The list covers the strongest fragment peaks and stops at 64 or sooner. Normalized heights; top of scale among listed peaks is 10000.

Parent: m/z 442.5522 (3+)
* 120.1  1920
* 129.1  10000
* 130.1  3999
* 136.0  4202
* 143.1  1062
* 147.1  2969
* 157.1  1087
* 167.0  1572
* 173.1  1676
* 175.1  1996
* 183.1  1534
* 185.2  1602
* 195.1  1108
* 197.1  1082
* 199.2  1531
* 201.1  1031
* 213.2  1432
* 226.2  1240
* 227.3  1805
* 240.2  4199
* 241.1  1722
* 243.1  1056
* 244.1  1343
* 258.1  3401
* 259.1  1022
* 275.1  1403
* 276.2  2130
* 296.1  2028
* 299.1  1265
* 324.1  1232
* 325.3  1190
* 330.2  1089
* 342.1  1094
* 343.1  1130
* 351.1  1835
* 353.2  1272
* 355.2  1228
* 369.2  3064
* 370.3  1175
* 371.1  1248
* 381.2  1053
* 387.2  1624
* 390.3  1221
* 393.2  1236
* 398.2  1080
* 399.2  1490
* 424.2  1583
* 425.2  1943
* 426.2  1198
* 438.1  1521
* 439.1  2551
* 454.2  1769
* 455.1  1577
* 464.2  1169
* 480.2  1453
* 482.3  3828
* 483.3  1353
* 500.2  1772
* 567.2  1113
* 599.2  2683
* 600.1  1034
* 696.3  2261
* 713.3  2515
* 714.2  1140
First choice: EKEILNC(+57.02)YEK - very high, 98%
PTMs: carbamidomethylation on C7
Chemical formula: C57H92N14O20S
Theoretical neutral mass: 1324.6333 Da
Precursor neutral mass: 1324.635 Da
Peaks accounted for:
* 129.1 = y1-H2O
* 136.0 = Imm-Y
* 147.1 = y1
* 240.2 = b2-H2O
* 258.1 = b2
* 276.2 = y2
* 369.2 = b3-H2O
* 387.2 = b3
* 439.1 = y3
* 482.3 = b4-H2O
* 500.2 = b4
* 599.2 = y4
* 600.1 = y4 isotope
* 713.3 = y5
* 714.2 = y5 isotope

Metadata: The sample originates from Plasmodium berghei anka. Sample conditions: strain: ANKA. Fragments were measured at unit resolution, so match them within 0.5 m/z.